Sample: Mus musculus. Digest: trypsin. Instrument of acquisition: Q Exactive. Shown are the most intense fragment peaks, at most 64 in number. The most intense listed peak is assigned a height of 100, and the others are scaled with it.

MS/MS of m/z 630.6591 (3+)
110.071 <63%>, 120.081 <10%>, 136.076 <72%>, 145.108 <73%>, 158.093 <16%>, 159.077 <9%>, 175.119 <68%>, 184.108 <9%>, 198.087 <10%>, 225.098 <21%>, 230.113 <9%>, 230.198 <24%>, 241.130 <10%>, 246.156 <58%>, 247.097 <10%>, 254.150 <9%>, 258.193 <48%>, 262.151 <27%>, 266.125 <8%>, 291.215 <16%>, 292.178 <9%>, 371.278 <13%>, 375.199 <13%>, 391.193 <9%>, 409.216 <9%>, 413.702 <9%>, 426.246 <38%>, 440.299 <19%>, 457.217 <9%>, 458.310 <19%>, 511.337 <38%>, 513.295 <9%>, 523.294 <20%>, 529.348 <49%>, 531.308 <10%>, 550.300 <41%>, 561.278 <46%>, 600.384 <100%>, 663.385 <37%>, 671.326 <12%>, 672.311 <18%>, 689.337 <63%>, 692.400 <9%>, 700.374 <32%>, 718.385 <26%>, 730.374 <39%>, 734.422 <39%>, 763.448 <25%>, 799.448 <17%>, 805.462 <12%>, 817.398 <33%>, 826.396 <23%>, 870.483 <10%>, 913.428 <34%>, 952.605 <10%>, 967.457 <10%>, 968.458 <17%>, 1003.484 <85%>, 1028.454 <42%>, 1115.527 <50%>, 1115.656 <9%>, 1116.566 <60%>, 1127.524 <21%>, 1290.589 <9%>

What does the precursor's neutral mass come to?
1888.955 Da = 3 × (m/z − 1.00728).

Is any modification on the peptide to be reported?
Yes, record an iTRAQ 4-plex tag on the N-terminus.

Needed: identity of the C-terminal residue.
R, arginine.

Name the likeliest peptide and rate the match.
[iTRAQ4plex]-LLSAAYVDSHQWEAR (prob. 0.99)

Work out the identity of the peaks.
ion	m/z
y1	175.12
y2	246.16
y3	375.20
y4	561.28
y5	689.34
y6	826.40
y6²⁺	413.70
y7	913.43
y7²⁺	457.22
y8	1028.45
y9	1127.52
y10	1290.59
b1	258.19
b2	371.28
b3	458.31
b4	529.35
b5	600.38
b6	763.45
y1-NH3	158.09
y5-H2O	671.33
y5-NH3	672.31
b3-H2O	440.30
b4-H2O	511.34
a1	230.20
internal SA	159.08
internal SH	225.10
internal SAA	230.11
internal HQ	266.13
immonium H	110.07
immonium Y	136.08
intact tag	145.11

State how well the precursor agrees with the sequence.
Referenced to the computed m/z of 630.6591, the error is +0.1 ppm.

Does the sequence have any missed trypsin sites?
No missed sites.